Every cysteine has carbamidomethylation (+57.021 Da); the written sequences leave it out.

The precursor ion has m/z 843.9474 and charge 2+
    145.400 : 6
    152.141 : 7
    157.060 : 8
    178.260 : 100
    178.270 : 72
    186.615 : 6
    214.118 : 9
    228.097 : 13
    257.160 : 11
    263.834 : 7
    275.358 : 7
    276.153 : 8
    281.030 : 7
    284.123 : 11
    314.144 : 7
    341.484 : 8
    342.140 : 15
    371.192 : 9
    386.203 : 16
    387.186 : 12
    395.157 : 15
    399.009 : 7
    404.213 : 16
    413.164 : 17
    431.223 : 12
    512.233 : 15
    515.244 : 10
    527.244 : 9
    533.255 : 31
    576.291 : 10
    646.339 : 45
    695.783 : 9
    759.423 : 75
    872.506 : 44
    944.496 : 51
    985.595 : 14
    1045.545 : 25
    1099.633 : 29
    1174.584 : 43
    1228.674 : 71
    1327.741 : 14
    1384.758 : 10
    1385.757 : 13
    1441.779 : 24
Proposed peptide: SSAGGVENLILLEQEK - very strong, 99%
Calculated monoisotopic mass: 1685.8836 Da
Share of listed intensity explained: 51%
Cleavages seen: 12 of 15
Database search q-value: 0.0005
Neutral mass: 1685.880 Da
Termini: one end was not made by the enzyme
Explained peaks:
* 276.153 = y2+
* 404.213 = y3+
* 533.255 = y4+
* 646.339 = y5+
* 759.423 = y6+
* 872.506 = y7+
* 985.595 = y8+
* 1099.633 = y9+
* 1228.674 = y10+
* 1327.741 = y11+
* 1384.758 = y12+
* 1441.779 = y13+
* 386.203 = y3-H2O+
* 387.186 = y3-NH3+
* 515.244 = y4-H2O+
* 157.060 = b2-H2O+
* 228.097 = b3-H2O+
* 342.140 = b5-H2O+
* 214.118 = internal-GGV
* 371.192 = internal-LEQ
* 1385.757 = y12+ isotope

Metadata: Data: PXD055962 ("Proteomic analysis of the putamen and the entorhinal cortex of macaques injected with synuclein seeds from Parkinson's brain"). Conditions of this sample: organism: Papio (baboon). Cleavage enzyme: trypsin. Instrument used: Orbitrap Fusion Lumos. Fragmentation used: HCD.